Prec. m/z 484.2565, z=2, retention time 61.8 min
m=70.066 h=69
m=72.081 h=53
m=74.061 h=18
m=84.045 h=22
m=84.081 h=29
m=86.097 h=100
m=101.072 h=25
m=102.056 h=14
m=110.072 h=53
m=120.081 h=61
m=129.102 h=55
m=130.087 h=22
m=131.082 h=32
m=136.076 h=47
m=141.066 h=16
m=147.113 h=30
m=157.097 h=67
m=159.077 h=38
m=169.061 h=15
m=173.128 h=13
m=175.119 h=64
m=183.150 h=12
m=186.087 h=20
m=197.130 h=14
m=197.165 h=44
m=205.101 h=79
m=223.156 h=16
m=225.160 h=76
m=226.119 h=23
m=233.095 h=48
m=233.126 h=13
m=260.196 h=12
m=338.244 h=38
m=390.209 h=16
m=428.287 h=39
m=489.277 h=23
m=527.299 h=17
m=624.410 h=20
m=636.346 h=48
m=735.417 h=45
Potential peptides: {"TMVFVSQR": "99%"}
Mods: none; Formula: C42H70N12O12S; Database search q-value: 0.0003; Protein: ATP-dependent RNA helicase glh-1 (glh-1, P34689); Location: 609-616
Fragment matches: y_1 at 175.119, y_3 at 390.209, y_4 at 489.277, y_5 at 636.346, y_6 at 735.417, b_2 at 233.095, a_1 at 74.061, a_2 at 205.101, V immonium at 72.081, Q-NH3 immonium at 84.045, Q immonium at 101.072, F immonium at 120.081

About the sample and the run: Species in the dataset: Caenorhabditis elegans and Homo sapiens. The proteins had been digested by trypsin. Fragment spectra were generated by HCD and measured on Q Exactive HF.